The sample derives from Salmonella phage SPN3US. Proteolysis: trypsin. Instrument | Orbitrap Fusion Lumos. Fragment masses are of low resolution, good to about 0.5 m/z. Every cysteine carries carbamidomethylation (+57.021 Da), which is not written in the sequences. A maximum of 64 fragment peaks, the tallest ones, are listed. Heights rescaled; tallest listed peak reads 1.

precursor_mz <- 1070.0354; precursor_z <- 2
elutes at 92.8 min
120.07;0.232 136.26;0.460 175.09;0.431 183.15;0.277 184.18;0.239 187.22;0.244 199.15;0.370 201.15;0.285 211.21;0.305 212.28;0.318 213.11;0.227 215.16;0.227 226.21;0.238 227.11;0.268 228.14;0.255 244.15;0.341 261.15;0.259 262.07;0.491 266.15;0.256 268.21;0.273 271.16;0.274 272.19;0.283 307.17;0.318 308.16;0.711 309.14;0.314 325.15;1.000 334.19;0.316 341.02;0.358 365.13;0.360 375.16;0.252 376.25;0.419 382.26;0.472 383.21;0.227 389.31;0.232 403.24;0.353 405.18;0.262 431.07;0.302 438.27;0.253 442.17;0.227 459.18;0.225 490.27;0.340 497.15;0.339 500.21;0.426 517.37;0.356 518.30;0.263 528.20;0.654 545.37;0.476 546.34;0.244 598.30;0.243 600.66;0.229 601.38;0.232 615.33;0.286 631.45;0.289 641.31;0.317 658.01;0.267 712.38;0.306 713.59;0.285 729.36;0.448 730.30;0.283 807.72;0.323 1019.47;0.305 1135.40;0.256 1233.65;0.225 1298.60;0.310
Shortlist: {"NPIGYLAIVDEM[+15.9949]GNFINSR": "99%"}
Elemental formula: C94H147N25O30S | Theoretical neutral mass: 2138.0466 Da | Matched intensity: 34% | Bond coverage: 8 of 18 | From protein: Putative virion structural protein 8 (SPN3US_0081, G5DEH4) | Residues: 354-372 | Organism: Salmonella phage
Peak assignments: {"y1+": 175.09, "y2+": 262.07, "y3+": 376.25, "b2+": 212.28, "b3+": 325.15, "b4+": 382.26, "b5+": 545.37, "b7+": 729.36, "b3-H2O+": 307.17, "b3-NH3+": 308.16, "b5-NH3+": 528.20, "b6-NH3+": 641.31, "b7-NH3+": 712.38, "Imm-F": 120.07, "Imm-Y": 136.26}